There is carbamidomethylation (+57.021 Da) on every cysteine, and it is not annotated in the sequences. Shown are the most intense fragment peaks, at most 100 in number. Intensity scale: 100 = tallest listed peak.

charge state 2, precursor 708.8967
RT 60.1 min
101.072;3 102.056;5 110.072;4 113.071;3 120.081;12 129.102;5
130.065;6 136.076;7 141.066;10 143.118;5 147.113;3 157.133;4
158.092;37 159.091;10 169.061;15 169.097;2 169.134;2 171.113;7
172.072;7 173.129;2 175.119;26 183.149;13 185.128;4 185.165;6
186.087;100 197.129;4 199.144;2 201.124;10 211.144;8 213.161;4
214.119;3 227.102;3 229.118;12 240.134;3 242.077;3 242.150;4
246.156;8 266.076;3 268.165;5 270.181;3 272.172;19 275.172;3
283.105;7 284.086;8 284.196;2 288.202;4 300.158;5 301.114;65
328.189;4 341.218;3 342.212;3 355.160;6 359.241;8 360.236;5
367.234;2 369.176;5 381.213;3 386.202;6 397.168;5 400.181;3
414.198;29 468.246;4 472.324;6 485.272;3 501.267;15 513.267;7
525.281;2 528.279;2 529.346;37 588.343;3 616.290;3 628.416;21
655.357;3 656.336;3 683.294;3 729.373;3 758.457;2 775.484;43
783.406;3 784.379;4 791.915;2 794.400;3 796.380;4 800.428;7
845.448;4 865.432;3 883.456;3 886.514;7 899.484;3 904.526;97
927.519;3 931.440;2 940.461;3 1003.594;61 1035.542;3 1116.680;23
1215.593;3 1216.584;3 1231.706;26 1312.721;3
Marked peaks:
175.119  y_1+
246.156  y_2+
359.241  y_3+
472.324  y_4+
529.346  y_5+
628.416  y_6+
775.484  y_7+
904.526  y_8+
1003.594  y_9+
1116.680  y_10+
1231.706  y_11+
186.087  b_2+
301.114  b_3+
414.198  b_4+
513.267  b_5+
342.212  y_3-NH3+
758.457  y_7-NH3+
886.514  y_8-H2O+
169.061  b_2-NH3+
283.105  b_3-H2O+
284.086  b_3-NH3+
397.168  b_4-NH3+
158.092  a_2+
386.202  a_4+
485.272  a_5+
143.118  int. GL-CO
157.133  int. LA-CO
171.113  int. GL
185.128  int. LA
185.165  int. LV-CO
201.124  int. DL-CO
213.161  int. LV
229.118  int. DL
270.181  int. VGL
284.196  int. GLL
300.158  int. ADL
328.189  int. DLV
102.056  immonium E
120.081  immonium F
ID: NADLVEFVGLLAR
Chance of being right: 99%
Molecular formula: C64H105N17O19; Precursor error: +1.1 ppm; Cleavages seen: 11 of 12; Protein: Isoamylase (iam, Q0RNW9); Protein's organism: Frankia alni; Precursor neutral mass: 1415.779 Da; Order not shown by the fragments: N1-A2

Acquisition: The origin of the sample is Frankia alni ACN14a. Conditions of this sample: strain: ACN14a. The proteins were cleaved with trypsin. For these measurements the instrument was Q Exactive.